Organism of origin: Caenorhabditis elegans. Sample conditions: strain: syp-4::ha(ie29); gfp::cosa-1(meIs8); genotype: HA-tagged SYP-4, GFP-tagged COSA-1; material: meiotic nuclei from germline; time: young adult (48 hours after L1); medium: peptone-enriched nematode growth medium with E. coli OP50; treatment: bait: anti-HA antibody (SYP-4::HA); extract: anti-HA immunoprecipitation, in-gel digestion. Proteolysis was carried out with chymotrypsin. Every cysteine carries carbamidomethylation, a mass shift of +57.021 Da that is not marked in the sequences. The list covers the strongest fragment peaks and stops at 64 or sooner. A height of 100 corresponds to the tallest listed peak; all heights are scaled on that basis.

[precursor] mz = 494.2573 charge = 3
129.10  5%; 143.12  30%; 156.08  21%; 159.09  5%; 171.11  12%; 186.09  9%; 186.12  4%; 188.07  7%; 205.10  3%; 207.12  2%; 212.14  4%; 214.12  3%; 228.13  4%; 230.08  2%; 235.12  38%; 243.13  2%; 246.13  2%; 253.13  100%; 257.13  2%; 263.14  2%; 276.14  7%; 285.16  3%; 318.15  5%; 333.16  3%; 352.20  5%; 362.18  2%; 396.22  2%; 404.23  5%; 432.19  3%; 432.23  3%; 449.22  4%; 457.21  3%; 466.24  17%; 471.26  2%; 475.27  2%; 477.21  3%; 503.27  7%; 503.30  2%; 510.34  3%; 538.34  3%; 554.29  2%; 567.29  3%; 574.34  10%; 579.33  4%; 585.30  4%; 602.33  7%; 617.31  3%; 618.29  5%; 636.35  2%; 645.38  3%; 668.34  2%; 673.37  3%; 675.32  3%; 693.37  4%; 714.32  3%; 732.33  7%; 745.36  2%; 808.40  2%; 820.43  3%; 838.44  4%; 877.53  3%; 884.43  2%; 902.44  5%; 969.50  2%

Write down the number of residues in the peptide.
The peptide has 15 residues.

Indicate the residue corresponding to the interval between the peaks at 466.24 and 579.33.
gap=113.09; residue=leucine or isoleucine (L/I); residue mass=113.08

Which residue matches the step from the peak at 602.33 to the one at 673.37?
That is a gap of 71.04, so it matches alanine (A) (residue mass 71.04).

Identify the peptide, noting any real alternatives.
AVM(+15.99)KGVADGGINVPH (firm)

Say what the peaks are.
a2+ = 143.12, y1+ = 156.08, b2+ = 171.11, internal KG = 186.12, internal NV = 214.12, internal IN = 228.13, internal DGG = 230.08, y2-H2O+ = 235.12, b5-H2O++ = 243.13, y2+ = 253.13, internal M(+15.99)K = 276.14, internal GIN = 285.16, b3+ = 318.15, internal M(+15.99)KG = 333.16, y3+ = 352.20, internal VM(+15.99)KG = 432.23, y4-NH3+ = 449.22, y4+ = 466.24, a5+ = 475.27, b5+ = 503.27, b6-CH4SO+ = 538.34, a6+ = 574.34, y5+ = 579.33, b6+ = 602.33, y6+ = 636.35, a7+ = 645.38, b7+ = 673.37, y7+ = 693.37, y8+ = 808.40, b10-CH4SO+ = 838.44, b10-H2O+ = 884.43, b10+ = 902.44

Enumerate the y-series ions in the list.
y1, y2, y3, y4, y5, y6, y7 and y8.